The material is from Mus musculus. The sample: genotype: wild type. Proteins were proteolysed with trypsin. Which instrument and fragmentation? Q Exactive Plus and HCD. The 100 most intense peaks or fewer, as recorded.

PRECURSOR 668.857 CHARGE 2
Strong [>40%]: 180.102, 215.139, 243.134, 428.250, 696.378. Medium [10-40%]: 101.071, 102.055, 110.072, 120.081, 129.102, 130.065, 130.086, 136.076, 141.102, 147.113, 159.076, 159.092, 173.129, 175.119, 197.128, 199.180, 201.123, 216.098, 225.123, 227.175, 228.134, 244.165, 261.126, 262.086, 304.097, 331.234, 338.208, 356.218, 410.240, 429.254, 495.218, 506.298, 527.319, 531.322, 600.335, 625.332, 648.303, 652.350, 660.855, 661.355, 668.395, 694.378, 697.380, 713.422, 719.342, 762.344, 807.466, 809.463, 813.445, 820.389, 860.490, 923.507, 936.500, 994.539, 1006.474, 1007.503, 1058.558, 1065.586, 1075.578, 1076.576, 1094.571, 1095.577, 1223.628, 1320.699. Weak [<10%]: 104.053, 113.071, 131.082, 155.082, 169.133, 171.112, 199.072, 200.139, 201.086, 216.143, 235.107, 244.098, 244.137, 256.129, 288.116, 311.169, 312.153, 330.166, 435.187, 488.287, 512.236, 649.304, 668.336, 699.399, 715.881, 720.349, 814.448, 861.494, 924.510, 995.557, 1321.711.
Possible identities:
1. LESAELYAEAIK: 0.99
Elemental formula: C60H97N13O21; Share of listed intensity explained: 28%; Bond coverage: 8 of 11; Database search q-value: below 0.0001; Protein match: Large ribosomal subunit protein mL40 (Mrpl40, Q9Z2Q5); Location: 152-163
Peak labels:
- y1+, 147.113
- y3+, 331.234
- y6+, 694.378
- y7+, 807.466
- y8+, 936.500
- y10+, 1094.571
- y11+, 1223.628
- b2+, 243.134
- b3+, 330.166
- b9+, 1006.474
- y1-H2O+, 129.102
- y1-NH3+, 130.086
- b2-H2O+, 225.123
- b3-H2O+, 312.153
- b5-H2O+, 512.236
- a2+, 215.139
- internal-YAEA, 435.187
- imm(E), 102.055
- imm(Y), 136.076
- a2+ 13C, 216.143
- b2+ 13C, 244.137
- y10+ 13C, 1095.577
Probably mixed in: ELLLSQPGTAANIPSHVTR, charge 3, m/z 668.70; its peaks: y1+ 175.119, b3+ 356.218, y6+ 696.378, y7+ 809.463, y8+ 923.507, y9+ 994.539, y10+ 1065.586, y13+ 1320.699